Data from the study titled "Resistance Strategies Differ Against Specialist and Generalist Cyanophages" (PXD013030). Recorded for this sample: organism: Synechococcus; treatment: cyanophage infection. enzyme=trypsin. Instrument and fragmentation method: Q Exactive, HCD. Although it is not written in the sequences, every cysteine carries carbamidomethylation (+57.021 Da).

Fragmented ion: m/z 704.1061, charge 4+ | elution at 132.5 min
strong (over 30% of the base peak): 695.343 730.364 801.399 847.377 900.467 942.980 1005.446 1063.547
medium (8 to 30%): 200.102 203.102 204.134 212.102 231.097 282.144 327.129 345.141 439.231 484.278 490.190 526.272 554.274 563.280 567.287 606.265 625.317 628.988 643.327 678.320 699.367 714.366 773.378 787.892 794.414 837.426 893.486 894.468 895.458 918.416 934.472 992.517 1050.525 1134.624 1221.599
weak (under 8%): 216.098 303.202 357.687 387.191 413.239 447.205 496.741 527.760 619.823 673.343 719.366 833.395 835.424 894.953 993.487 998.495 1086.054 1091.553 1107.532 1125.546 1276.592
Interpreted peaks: 439.231 y3+; 567.287 y4+; 695.343 y5+; 794.414 y6+; 893.486 y7+; 1134.624 y10+; 787.892 y14++; 837.426 y15++; 942.980 y17++; 628.988 y17+++; 1050.525 y19++; 1086.054 y20++; 231.097 b2+; 643.327 b6+; 714.366 b7+; 801.399 b8+; 678.320 y5-NH3+; 934.472 y17-NH3++; 998.495 y18-NH3++; 625.317 b6-H2O+; 1221.599 b12-H2O+; 203.102 a2+; 212.102 internal-PN; 216.098 internal-SQ; 413.239 internal-PTTL; 484.278 internal-PTTLA
Proposed peptide: TEPTTLASQPNVDTSHAAVVVQQTYR
Confidence in the match: very high, 99%
Not ruled out: none found
Chemical formula: C120H193N35O43 | Monoisotopic mass: 2812.3992 Da | Share of listed intensity explained: 50% | Bonds covered: 13 of 25 | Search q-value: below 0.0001 | Measured neutral mass: 2812.395 Da | Order not shown by the fragments: T1-E2, P3-L6, P10-N11, D13-H16, A17-V19, T24-R26